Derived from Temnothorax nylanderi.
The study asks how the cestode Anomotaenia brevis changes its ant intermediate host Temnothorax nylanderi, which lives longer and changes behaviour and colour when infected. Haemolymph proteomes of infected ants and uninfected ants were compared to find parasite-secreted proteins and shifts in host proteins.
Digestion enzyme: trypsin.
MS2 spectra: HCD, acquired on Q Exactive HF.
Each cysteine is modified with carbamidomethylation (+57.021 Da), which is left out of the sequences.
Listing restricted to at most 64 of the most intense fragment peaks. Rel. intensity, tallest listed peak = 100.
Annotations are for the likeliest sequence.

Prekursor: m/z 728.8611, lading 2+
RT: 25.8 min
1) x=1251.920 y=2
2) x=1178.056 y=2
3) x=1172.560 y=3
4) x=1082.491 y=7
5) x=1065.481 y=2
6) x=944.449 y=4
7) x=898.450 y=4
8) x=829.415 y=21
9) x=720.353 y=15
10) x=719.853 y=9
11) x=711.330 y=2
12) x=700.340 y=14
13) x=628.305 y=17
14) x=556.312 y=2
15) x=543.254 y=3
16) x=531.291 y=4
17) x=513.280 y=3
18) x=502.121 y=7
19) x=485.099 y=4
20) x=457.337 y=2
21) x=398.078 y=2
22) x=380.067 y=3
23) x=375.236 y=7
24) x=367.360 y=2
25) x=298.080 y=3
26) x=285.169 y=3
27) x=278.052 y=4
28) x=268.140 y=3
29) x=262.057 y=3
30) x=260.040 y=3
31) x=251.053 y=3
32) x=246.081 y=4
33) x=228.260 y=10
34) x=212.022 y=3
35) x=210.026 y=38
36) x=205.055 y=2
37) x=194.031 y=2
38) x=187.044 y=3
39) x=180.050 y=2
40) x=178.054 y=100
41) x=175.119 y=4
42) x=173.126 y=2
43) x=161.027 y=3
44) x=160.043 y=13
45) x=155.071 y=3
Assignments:
* 175.119 = y1
* 375.236 = y3
* 829.415 = y8
* 944.449 = y9
* 1172.560 = y11
* 285.169 = b2
* 513.280 = b4
* 628.305 = b5
* 1082.491 = b10
* 268.140 = b2-17
* 1065.481 = b10-17
* 719.853 = precursor-18^2
* 720.353 = precursor-17^2
Match: QRVEN(deam)GANPDLSR 75%